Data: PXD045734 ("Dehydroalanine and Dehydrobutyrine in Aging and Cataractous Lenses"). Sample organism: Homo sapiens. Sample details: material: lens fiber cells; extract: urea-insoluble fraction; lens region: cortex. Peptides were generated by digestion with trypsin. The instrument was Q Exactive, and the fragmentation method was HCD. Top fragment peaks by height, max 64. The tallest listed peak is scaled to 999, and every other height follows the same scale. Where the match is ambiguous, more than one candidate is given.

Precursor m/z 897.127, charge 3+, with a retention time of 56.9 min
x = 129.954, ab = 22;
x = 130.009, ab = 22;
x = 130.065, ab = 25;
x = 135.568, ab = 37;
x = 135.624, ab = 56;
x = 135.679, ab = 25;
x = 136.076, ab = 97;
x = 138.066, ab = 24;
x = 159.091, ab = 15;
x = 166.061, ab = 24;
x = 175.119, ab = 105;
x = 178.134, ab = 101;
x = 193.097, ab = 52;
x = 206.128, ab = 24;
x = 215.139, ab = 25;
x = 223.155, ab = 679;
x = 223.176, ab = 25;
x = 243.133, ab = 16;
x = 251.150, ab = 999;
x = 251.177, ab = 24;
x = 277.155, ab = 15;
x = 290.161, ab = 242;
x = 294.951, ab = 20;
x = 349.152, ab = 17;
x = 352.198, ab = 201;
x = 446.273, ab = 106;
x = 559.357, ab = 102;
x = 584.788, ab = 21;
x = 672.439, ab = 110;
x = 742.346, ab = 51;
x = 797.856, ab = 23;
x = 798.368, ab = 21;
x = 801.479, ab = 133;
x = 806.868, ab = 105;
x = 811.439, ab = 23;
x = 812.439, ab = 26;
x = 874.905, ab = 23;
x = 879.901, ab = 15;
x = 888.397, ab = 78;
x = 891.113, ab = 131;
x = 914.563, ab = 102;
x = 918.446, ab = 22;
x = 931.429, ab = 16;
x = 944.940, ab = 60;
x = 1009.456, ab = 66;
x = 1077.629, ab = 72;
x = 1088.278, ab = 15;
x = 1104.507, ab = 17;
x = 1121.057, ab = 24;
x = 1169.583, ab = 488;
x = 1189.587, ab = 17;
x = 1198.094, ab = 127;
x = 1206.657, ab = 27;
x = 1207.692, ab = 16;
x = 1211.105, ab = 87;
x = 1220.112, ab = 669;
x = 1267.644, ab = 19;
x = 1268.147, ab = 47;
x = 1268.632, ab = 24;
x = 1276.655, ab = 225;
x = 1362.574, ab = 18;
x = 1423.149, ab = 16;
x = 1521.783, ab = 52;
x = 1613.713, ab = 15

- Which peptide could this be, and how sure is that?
  HLTPTGREFEGEEEYLEILGITR
Assignment confidence: 99%
Close rivals: none in contention

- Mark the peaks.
  y1 = 175.119, y4 = 446.273, y5 = 559.357, y6 = 672.439, y7 = 801.479, y8 = 914.563, y9 = 1077.629, y13 = 1521.783, y19^2+ = 1121.057, y20^2+ = 1169.583, y21^2+ = 1220.112, y22^2+ = 1276.655, b2 = 251.150, b3 = 352.198, b10^2+ = 584.788, b13^2+ = 742.346, b14^2+ = 806.868, b15^2+ = 888.397, b16^2+ = 944.940, b17^2+ = 1009.456, y21-18^2+ = 1211.105, y22-18^2+ = 1267.644, y22-17^2+ = 1268.147, b14-18^2+ = 797.856, a2 = 223.155, precursor-18^3+ = 891.113, int(LT) = 215.139, int(LE) = 243.133, int(YL) = 277.155, imm Y = 136.076

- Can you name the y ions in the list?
  y1, y4, y5, y6, y7, y8, y9, y13, y19, y20, y21 and y22.